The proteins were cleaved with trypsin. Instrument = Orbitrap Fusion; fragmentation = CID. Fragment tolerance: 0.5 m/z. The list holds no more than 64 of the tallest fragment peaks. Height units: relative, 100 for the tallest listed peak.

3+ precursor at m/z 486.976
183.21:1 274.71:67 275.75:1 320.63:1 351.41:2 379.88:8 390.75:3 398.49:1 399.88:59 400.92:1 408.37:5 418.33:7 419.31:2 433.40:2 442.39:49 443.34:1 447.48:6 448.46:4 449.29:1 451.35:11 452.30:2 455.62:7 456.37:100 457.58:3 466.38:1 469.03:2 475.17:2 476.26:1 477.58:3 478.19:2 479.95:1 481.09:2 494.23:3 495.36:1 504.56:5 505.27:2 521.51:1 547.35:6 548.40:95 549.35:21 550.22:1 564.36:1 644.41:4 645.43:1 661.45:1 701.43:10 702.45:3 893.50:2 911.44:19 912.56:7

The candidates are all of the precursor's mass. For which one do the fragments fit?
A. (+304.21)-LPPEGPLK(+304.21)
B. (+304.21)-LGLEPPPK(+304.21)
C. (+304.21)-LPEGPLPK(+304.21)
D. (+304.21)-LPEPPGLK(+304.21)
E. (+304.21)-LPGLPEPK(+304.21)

C
b and y ions with a match: 5 for A, 8 for B, 11 for C, 6 for D and 6 for E.

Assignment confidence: near certain, 99%
Fragment matches:
b6²⁺ 456.37
y2 548.40
y2²⁺ 274.71
b5²⁺ 399.88
y2 M+1 549.35
b6 911.44
y1 451.35
b4 701.43
y4²⁺ 379.88
b6 M+1 912.56
b1 418.33
b6-H2O²⁺ 447.48
y5²⁺ 408.37
b4 M+1 702.45
b5-H2O²⁺ 390.75
y1 M+1 452.30
parent-H2O³⁺ 481.09
b4²⁺ 351.41
b1 M+1 419.31